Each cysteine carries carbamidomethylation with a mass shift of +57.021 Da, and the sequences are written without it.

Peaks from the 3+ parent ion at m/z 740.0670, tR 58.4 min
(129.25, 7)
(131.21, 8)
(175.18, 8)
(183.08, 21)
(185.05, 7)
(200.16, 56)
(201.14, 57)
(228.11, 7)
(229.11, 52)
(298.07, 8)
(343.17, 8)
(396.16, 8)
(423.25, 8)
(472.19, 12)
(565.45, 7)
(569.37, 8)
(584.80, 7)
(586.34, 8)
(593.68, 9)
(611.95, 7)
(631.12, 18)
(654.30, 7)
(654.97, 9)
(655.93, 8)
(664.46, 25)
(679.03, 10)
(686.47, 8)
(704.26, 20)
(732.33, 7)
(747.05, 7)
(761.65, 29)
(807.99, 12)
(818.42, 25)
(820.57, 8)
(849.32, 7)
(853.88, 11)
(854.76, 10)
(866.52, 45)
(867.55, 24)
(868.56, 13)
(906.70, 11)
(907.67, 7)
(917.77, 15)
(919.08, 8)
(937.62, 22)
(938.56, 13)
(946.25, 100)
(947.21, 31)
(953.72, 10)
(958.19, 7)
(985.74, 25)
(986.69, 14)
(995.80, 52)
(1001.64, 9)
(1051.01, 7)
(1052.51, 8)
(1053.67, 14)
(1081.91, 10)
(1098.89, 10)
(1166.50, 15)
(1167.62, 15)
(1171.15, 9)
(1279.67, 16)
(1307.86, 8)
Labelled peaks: 175.18 [y1]; 704.26 [y6]; 985.74 [y9]; 1307.86 [y12]; 654.30 [y12++]; 761.65 [y14++]; 818.42 [y15++]; 853.88 [y16++]; 569.37 [y16+++]; 917.77 [y18++]; 946.25 [y19++]; 631.12 [y19+++]; 995.80 [y20++]; 1052.51 [y21++]; 229.11 [b2]; 228.11 [y2-H2O]; 686.47 [y6-H2O]; 201.14 [a2]; 986.69 [y9 M+1]
First choice: DLVGGAAIDVHGKPLADETLAR [very strong, 99%]
Monoisotopic mass: 2217.1753 Da
Precursor mass error: +1.7 ppm
Intensity explained: 45%
Protein match: 3-isopropylmalate dehydrogenase (leuB, A0AAX3WA53)
Measured neutral mass: 2217.179 Da
Order not fixed by the main ion series: G5-A6, D9-V10, H11-K13, P14-A16, D17-A21

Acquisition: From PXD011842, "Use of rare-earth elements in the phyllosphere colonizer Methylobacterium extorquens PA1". This sample is of Methylorubrum extorquens PA1 origin. Experimental condition: strain: PA1; material: bacterial cells. Protease used: trypsin. Spectra were acquired by HCD fragmentation; the instrument was Orbitrap Fusion. MS2 resolution: low (0.5 m/z tolerance).